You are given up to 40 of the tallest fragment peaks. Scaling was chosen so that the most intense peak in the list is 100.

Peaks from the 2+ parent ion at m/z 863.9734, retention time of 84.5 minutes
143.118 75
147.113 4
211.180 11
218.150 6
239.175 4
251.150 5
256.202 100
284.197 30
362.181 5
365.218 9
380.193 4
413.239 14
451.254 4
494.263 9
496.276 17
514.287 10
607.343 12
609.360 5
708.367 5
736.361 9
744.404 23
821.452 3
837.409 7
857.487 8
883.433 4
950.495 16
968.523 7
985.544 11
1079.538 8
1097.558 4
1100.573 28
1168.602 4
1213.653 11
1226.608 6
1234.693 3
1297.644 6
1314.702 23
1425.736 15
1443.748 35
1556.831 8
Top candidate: [+57.0215]-LLETIDQLHLEFAK
Confidence: moderate
Peak labels:
143.118 75 a1
147.113 4 y1
211.180 11 ?
218.150 6 y2
239.175 4 ?
251.150 5 internal LH
256.202 100 a2
284.197 30 b2
362.181 5 internal HLE-H2O
365.218 9 y3
380.193 4 internal HLE
413.239 14 b3
451.254 4 ?
494.263 9 y4
496.276 17 b4-H2O
514.287 10 b4
607.343 12 y5
609.360 5 b5-H2O
708.367 5 ?
736.361 9 ?
744.404 23 y6
821.452 3 ?
837.409 7 ?
857.487 8 y7
883.433 4 ?
950.495 16 ?
968.523 7 y8-NH3
985.544 11 y8
1079.538 8 ?
1097.558 4 ?
1100.573 28 y9
1168.602 4 ?
1213.653 11 y10
1226.608 6 ?
1234.693 3 ?
1297.644 6 ?
1314.702 23 y11
1425.736 15 y12-H2O
1443.748 35 y12
1556.831 8 y13

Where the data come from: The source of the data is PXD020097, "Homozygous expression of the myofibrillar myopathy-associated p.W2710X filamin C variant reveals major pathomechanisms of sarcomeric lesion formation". Sampled organism(s): Mus musculus. Conditions of this sample: material: soleus muscle fiber sarcoplasm, laser-microdissected; extract: tryptic digest. Digestion enzyme: trypsin. Instrument = Q Exactive.